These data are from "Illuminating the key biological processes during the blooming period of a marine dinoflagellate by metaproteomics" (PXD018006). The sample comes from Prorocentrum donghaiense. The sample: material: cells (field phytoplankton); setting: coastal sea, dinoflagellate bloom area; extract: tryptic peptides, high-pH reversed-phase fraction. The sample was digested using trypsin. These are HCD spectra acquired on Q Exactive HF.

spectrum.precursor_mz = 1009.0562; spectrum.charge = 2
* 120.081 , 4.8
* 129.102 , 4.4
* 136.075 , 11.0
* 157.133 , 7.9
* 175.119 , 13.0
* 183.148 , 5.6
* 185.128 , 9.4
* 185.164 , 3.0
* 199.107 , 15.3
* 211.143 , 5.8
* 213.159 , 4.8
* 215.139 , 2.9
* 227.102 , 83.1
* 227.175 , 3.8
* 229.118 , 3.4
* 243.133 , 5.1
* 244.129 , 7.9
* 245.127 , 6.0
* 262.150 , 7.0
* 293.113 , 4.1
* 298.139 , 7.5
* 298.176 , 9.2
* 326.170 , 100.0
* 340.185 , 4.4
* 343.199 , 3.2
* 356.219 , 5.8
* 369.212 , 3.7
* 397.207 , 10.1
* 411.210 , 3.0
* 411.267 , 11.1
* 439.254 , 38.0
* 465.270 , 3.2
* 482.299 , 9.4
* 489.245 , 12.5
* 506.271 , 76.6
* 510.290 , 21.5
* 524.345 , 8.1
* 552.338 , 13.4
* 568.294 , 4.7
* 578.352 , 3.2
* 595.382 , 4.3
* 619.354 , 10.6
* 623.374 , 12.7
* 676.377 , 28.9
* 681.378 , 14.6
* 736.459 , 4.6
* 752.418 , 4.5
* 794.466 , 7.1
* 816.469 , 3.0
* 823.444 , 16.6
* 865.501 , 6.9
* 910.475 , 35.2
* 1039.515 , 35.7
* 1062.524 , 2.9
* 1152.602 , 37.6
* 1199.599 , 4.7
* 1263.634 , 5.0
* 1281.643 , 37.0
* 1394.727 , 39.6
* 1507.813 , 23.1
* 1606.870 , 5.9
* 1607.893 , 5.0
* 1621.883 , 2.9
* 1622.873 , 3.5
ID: LAPEVILELESFGLPFSR (confident)
Theoretical neutral mass: 2016.0932 Da; Precursor mass error: +2.3 ppm; Share of listed intensity explained: 88%; Bond coverage: 14 of 17; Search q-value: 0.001; Precursor neutral mass: 2016.098 Da; Order taken from the database: L1-A2, P3-E4, P15-F16
Peak assignments:
Imm-F: 120.081
a2: 157.133
y1: 175.119
internal-LP-CO: 183.148
b2: 185.128
internal-VI-CO: 185.164
internal-PE-CO: 199.107
internal-LP: 211.143
internal-VI: 213.159
internal-LE-CO: 215.139
internal-PE: 227.102
internal-IL: 227.175
internal-EV: 229.118
internal-LE: 243.133
y2-NH3: 245.127
y2: 262.150
internal-APE: 298.139
internal-PEV: 326.170
internal-ILE: 356.219
internal-APEV: 397.207
internal-PEVI: 439.254
a5: 482.299
y4-NH3: 489.245
y4: 506.271
b5: 510.290
internal-PEVIL: 552.338
y10-NH3²⁺: 568.294
a6: 595.382
y5: 619.354
b6: 623.374
y6: 676.377
internal-PEVILE: 681.378
b7: 736.459
y7: 823.444
b8: 865.501
y8: 910.475
y9: 1039.515
y10: 1152.602
y11-H2O: 1263.634
y11: 1281.643
y12: 1394.727
y13: 1507.813
y14: 1606.870